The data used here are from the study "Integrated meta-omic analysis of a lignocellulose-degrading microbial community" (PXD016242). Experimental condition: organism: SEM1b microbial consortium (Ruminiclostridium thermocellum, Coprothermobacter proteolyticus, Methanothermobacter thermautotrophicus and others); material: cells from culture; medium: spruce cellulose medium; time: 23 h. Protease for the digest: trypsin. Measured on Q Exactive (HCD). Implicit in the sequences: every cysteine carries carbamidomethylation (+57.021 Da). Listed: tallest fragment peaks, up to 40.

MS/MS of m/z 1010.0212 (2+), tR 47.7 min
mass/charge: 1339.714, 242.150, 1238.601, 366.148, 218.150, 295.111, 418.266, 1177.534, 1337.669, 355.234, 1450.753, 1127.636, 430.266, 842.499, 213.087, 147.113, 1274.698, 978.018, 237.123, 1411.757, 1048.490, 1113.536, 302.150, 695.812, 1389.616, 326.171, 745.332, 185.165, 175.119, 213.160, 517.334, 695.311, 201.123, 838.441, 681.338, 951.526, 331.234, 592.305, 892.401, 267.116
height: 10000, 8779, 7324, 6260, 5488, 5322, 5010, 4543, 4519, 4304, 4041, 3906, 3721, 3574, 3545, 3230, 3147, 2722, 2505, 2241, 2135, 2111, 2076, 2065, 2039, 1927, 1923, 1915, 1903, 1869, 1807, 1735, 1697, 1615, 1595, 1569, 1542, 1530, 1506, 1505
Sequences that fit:
  M[+15.9949]FAIEHFGVEPDIVSIAK (99%)
Theoretical neutral mass: 2018.0183 Da; Matched intensity: 60%; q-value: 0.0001; Protein match: 4-aminobutyrate aminotransferase (COPRO5265_1072, B5Y9D6); Measured neutral mass: 2018.028 Da; Order not shown by the fragments: M1-F2, I4-E5, G8-V9, P11-D12
Marked peaks:
- y1, 147.113
- internal-IV-CO, 185.165
- y2-NH3, 201.123
- internal-PD, 213.087
- internal-IV, 213.160
- y2, 218.150
- a2, 267.116
- b2, 295.111
- b3-CH4SO, 302.150
- internal-VEP, 326.171
- y3, 331.234
- b3, 366.148
- y4, 418.266
- y5, 517.334
- b6-CH4SO, 681.338
- b12²⁺, 695.311
- b12²⁺ iso1, 695.812
- b6, 745.332
- y8, 842.499
- b7, 892.401
- precursor-CH4SO²⁺, 978.018
- b9, 1048.490
- b10-CH4SO, 1113.536
- y11, 1127.636
- b10, 1177.534
- y12, 1274.698
- b12, 1389.616
- y13, 1411.757